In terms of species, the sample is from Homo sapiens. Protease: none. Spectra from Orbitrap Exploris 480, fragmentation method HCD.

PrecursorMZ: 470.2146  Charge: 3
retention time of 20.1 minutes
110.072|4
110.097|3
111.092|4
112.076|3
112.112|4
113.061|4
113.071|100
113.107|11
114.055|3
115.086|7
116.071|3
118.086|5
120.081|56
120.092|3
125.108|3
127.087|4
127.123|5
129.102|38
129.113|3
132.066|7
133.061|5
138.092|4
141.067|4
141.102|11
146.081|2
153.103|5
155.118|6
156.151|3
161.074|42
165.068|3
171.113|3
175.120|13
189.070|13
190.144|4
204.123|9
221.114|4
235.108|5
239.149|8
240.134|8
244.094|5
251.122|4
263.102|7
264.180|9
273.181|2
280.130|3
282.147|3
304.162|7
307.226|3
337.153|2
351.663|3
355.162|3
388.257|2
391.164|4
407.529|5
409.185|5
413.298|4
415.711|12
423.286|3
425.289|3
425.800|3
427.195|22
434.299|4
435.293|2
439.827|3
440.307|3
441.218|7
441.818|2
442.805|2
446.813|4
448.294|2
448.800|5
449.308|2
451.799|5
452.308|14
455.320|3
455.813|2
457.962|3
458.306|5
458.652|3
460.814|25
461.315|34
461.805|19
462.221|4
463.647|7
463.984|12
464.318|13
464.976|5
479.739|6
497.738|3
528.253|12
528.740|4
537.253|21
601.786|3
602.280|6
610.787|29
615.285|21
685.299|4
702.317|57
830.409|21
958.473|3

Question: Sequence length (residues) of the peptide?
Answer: Residue count: 12.

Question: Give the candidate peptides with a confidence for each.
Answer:
- GMFDQKSSSHER (99%)

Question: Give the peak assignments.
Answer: 110.072 is H immonium, 120.081 is F immonium, 129.113 is R immonium, 161.074 is a2, 175.120 is y1, 189.070 is b2, 221.114 is y3^2+, 304.162 is y2, 351.663 is y6^2+, 391.164 is int. FDQ, 407.529 is y10^3+, 415.711 is y7^2+, 441.218 is y3, 479.739 is y8^2+, 528.253 is y4, 528.740 is y9-17^2+, 537.253 is y9^2+, 601.786 is y10-18^2+, 610.787 is y10^2+, 615.285 is y5, 702.317 is y6, 830.409 is y7, 958.473 is y8